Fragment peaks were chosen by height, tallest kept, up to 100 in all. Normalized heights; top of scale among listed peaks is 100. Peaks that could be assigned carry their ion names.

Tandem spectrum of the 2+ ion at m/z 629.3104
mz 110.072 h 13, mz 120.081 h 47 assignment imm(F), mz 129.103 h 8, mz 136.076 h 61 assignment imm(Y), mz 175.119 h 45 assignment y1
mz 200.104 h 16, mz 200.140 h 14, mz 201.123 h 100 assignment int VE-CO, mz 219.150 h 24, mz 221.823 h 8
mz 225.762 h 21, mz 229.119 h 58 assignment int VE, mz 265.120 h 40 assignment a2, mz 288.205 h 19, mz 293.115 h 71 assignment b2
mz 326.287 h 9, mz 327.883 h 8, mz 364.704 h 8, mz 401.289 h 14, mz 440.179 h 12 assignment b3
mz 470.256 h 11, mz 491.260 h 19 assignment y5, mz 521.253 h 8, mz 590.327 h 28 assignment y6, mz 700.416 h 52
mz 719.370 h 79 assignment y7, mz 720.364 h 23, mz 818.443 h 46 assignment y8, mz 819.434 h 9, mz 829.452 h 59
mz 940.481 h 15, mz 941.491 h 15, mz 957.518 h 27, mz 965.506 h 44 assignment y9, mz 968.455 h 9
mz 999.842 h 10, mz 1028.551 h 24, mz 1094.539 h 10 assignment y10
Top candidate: YEFVEVSTGAR - 0.99
Calculated mass: 1256.6037 Da
Mass error: +2.0 ppm
Matched intensity: 61%
Bond coverage: 7 of 10
Order not shown by the fragments: S7-A10

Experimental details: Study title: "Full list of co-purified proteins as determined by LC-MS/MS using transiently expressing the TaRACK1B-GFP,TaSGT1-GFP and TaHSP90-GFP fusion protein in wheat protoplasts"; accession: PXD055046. The sample comes from Triticum aestivum. Recorded for this sample: material: protoplasts; genotype: transient expression of TaSGT1-GFP; treatment: bait TaSGT1-GFP; time: 16 h after transfection; extract: immunoprecipitation eluate. Enzymatic digestion was performed using trypsin. Ion dissociation was performed by HCD.